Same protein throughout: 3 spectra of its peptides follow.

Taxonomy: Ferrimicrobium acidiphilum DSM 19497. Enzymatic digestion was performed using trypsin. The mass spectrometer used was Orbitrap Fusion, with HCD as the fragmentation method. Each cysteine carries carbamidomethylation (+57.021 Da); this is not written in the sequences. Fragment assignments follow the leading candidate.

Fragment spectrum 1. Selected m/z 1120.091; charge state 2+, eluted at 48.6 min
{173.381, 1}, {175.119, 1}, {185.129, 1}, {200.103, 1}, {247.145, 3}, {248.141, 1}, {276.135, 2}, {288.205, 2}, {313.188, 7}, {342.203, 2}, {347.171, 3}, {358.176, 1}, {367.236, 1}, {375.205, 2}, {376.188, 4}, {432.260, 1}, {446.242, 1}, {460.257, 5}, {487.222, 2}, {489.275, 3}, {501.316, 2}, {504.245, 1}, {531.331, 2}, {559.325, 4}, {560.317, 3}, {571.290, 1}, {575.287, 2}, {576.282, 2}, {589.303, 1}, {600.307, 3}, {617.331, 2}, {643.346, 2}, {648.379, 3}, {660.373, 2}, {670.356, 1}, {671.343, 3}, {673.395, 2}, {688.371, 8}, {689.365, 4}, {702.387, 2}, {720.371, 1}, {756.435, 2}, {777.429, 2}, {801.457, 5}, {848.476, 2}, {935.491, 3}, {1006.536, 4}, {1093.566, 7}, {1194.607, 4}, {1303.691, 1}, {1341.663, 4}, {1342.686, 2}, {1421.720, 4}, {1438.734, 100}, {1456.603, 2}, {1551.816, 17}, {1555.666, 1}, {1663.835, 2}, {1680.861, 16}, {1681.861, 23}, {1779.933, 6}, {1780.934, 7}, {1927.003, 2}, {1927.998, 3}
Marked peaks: 1438.73 y13; 1681.86 y15 isotope; 1551.82 y14; 1680.86 y15; 688.37 b6; 313.19 b3; 1780.93 y16 isotope; 1093.57 y10; 1779.93 y16; 460.26 b4; 801.46 b7; 1194.61 y11; 376.19 FVE internal; 1421.72 y13-NH3; 1006.54 y9; 559.33 b5; 1928.00 y17 isotope; 489.28 FVEL internal; 671.34 y12 2+; 347.17 AQF internal; 648.38 y5; 247.15 FV internal; 935.49 y8; 1927.00 y17; 1663.84 y15-NH3; 848.48 y7; 375.21 QFV internal; 777.43 y6; 276.14 QF internal; 531.33 a5; 660.37 a6; 342.20 VEL internal; 288.21 y2; 501.32 y4; 589.30 y11-NH3 2+; 432.26 a4; 185.13 b2; 504.25 QFVE internal; 248.14 QF-CO internal; 446.24 AQFV internal; 358.18 FVE-H2O internal; 175.12 y1; 670.36 b6-H2O; 200.10 AQ internal
Top hit: LAQFVELPFTSASAEFNVLR (99%)

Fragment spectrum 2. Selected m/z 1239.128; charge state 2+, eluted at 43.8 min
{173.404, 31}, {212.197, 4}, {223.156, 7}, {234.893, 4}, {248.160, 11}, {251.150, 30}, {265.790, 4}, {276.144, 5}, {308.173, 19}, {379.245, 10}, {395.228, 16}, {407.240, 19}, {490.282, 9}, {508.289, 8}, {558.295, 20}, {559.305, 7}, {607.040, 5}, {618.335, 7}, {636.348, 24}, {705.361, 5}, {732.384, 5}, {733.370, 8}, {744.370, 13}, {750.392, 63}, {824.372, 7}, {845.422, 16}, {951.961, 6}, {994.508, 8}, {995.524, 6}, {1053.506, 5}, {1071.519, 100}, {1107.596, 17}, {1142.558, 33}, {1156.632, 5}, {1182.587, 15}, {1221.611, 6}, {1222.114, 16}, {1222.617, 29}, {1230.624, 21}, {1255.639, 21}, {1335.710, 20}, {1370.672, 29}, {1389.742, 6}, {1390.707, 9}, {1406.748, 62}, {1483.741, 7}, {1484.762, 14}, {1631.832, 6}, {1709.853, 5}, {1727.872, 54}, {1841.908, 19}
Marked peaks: 1071.52 y8; 750.39 b7; 1406.75 b13; 1727.87 y14; 1142.56 y9; 251.15 b2; 1370.67 y11; 1222.62 b11; 636.35 b6; 1230.62 prec-NH3 2+; 1255.64 y10; 558.30 y4; 1335.71 b12; 308.17 b3; 407.24 b4; 1841.91 y15; 1107.60 b10; 845.42 y6; 395.23 y3; 1182.59 y20 2+; 744.37 y5; 248.16 y2; 379.25 a4; 490.28 b5-H2O; 733.37 b7-NH3; 994.51 b9; 508.29 b5; 618.34 b6-H2O; 1483.74 y12; 223.16 a2; 1709.85 y14-H2O; 1053.51 y8-H2O; 732.38 b7-H2O
Top hit: LHGVTQNPFLDLAPETWYFTK (99%)

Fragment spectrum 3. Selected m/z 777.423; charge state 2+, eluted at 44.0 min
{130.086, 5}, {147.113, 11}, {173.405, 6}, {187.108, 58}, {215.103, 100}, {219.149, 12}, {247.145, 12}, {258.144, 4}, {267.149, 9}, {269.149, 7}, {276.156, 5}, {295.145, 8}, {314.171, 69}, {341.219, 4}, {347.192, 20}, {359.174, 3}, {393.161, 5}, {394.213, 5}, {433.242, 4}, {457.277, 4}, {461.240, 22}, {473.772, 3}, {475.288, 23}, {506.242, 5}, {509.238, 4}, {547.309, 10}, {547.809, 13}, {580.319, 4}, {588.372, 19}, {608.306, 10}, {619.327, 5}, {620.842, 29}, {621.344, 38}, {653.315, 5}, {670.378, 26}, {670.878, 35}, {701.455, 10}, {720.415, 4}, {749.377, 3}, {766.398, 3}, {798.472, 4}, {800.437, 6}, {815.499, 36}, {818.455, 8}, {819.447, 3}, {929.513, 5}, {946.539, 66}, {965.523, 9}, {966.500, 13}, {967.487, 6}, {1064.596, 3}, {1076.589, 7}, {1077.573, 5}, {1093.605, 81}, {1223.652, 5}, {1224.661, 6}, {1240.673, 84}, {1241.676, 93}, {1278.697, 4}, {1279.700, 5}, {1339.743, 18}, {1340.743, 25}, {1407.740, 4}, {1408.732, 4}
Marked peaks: 215.10 b2; 1241.68 y10 isotope; 1240.67 y10; 1093.61 y9; 314.17 b3; 946.54 y8; 187.11 a2; 621.34 y10 2+ isotope; 815.50 y7; 670.88 y11 2+ isotope; 620.84 y10 2+; 670.38 y11 2+; 1340.74 y11 isotope; 475.29 y4; 461.24 b4; 347.19 y3; 588.37 y5; 1339.74 y11; 547.81 y9 2+ isotope; 247.15 VF internal; 219.15 VF-CO internal; 147.11 y1; 701.46 y6; 547.31 y9 2+; 608.31 b5; 267.15 FF-CO internal; 295.15 FF internal; 1076.59 y9-NH3; 1224.66 y10-NH3 isotope; 276.16 y2; 393.16 FMN internal; 394.21 VFF internal; 929.51 y8-NH3; 506.24 FMNL internal; 1223.65 y10-NH3; 1279.70 b11 isotope; 130.09 y1-NH3; 1408.73 b12 isotope; 258.14 y2-H2O; 341.22 NLL internal; 457.28 y4-H2O; 1407.74 b12; 798.47 y7-NH3; 433.24 a4; 1278.70 b11; 359.17 MNL internal; 473.77 y8 2+
Top hit: DVVFFMNLLKAEK (99%)

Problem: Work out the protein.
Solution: Bacterial extracellular solute-binding protein (FEAC_09250, A0A0D8FVB3).

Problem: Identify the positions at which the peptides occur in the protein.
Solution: DVVFFMNLLKAEK (131-143), LAQFVELPFTSASAEFNVLR (279-298), LHGVTQNPFLDLAPETWYFTK (592-612).

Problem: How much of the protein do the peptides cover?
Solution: They cover 9% of the protein, 54 of its 612 residues.